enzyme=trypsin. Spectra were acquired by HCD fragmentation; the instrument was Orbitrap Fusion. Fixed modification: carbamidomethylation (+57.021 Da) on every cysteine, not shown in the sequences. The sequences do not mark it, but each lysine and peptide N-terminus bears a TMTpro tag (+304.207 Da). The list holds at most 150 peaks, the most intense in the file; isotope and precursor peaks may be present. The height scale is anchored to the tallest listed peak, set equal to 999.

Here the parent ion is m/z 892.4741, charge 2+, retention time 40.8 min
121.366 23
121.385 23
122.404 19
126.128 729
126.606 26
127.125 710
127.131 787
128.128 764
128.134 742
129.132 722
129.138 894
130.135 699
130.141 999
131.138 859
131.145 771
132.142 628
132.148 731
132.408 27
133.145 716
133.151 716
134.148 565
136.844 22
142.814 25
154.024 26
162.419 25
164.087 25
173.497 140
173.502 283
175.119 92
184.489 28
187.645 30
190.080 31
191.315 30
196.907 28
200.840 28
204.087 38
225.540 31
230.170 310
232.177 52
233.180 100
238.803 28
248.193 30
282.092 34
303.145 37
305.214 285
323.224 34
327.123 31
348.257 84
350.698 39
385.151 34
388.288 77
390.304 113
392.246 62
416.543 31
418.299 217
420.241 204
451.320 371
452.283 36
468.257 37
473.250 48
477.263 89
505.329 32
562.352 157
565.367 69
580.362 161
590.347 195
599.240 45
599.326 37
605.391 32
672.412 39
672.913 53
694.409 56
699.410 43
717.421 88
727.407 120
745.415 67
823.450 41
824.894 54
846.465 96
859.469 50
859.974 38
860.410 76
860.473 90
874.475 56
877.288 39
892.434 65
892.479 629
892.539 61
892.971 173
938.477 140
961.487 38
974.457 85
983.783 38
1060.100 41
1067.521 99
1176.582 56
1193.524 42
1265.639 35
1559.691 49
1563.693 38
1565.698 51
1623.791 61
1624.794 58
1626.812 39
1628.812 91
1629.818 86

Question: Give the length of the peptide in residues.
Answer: The peptide has 9 residues.

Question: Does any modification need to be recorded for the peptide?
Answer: Nope.

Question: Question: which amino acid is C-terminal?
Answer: Lysine [K].

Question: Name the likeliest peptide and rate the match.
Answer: LFEEDEHEK
How sure: secure
Next best: none

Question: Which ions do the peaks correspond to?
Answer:
ion	m/z
y1+	451.32
y2+	580.36
y3+	717.42
y4+	846.47
y5+	961.49
b1+	418.30
b2+	565.37
b3+	694.41
b4+	823.45
b5+	938.48
b6+	1067.52
y2-H2O+	562.35
y3-H2O+	699.41
a1+	390.30
whole tag	305.21
reporter	126.13
reporter	127.13
reporter	127.13
reporter	128.13
reporter	128.13
reporter	129.13
reporter	129.14
reporter	130.14
reporter	130.14
reporter	131.14
reporter	131.15
reporter	132.14
reporter	132.15
reporter	133.15
reporter	133.15
reporter	134.15